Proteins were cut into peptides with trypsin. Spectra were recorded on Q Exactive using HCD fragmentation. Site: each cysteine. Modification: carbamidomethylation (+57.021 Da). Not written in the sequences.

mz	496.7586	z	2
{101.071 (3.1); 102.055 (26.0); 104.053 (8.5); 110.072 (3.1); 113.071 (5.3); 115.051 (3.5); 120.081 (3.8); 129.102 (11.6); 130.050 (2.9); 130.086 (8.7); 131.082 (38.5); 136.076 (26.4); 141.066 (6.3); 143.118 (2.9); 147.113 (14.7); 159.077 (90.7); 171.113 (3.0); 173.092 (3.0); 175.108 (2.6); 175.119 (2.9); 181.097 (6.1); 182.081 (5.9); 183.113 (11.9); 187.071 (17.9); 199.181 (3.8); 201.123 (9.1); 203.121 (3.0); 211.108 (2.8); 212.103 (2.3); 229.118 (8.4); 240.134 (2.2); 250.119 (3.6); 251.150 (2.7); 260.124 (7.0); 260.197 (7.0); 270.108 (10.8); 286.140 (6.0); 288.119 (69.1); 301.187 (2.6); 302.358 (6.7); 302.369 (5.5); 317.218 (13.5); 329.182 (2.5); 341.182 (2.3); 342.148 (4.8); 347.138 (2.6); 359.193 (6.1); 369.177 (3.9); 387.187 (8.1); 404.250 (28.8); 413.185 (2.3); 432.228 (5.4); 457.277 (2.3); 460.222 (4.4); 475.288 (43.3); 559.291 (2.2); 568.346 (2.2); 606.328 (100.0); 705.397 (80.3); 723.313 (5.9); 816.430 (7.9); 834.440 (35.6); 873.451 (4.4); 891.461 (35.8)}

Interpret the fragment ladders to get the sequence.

Charge 2+ and m/z 496.7586 put the neutral mass of the precursor at 991.503 Da.

y series from the C-terminal end, starting value H2O + H+ (19.018):
y1 147.113: +128.095 = K
y2 260.197: +113.084 = L/I
y3 317.218: +57.021 = G
y4 404.250: +87.032 = S
y5 475.288: +71.038 = A
y6 606.328: +131.040 = M
y7 705.397: +99.069 = V
y8 834.440: +129.043 = E
y9 891.461: +57.021 = G
The whole peptide (MH+) lies 101.05 above the last y ion, matching T

The b-ion series, read from the N-terminus, with a start of 1.007 (one proton):
b2 159.077: +158.070 = a gap that may be A + S, or G + T (this step gives no order)
b3 288.119: +129.042 = E
b4 387.187: +99.068 = V

The match is the peptide TGEVMASGLK. Its calculated mass is 991.501 Da. These steps cannot tell L from I.

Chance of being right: 0.99
What each peak is:
147.113: y1
260.197: y2
317.218: y3
404.250: y4
475.288: y5
606.328: y6
705.397: y7
834.440: y8
891.461: y9
159.077: b2
288.119: b3
387.187: b4
129.102: y1-H2O
130.086: y1-NH3
457.277: y5-H2O
816.430: y8-H2O
873.451: y9-H2O
141.066: b2-H2O
270.108: b3-H2O
369.177: b4-H2O
131.082: a2
260.124: a3
359.193: a4
143.118: int GL-CO
171.113: int GL
187.071: int GE
201.123: int EV-CO
211.108: int EV-H2O
229.118: int EV
286.140: int GEV
329.182: int ASGL
347.138: int MASG
102.055: imm E
104.053: imm M